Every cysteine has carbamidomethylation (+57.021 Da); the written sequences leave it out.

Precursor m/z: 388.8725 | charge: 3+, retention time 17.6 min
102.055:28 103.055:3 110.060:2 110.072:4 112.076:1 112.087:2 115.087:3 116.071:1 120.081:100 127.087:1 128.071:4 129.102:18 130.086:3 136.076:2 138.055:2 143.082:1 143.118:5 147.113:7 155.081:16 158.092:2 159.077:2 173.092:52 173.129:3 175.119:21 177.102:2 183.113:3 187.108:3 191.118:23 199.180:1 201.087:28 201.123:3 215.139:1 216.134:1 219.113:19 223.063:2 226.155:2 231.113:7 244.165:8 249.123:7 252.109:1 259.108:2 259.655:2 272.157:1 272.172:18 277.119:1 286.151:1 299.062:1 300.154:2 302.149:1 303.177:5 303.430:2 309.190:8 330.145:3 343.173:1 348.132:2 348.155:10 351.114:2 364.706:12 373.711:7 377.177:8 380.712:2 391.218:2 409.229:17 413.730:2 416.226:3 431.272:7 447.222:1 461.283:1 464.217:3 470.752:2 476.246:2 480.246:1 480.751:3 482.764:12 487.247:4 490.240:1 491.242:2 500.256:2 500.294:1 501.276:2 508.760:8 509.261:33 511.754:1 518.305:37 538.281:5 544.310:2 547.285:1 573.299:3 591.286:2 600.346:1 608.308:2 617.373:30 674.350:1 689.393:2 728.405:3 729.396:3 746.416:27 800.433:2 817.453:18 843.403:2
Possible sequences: unassigned
Neutral mass: 1163.596 Da

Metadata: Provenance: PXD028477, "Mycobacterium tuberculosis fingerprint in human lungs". Organisms in this study: Homo sapiens and Mycobacterium tuberculosis H37Rv. The sample: material: exhaled breath condensate; extract: total protein, trypsin digest. Proteolysis was carried out with trypsin. Instrument for these spectra: Q Exactive HF-X.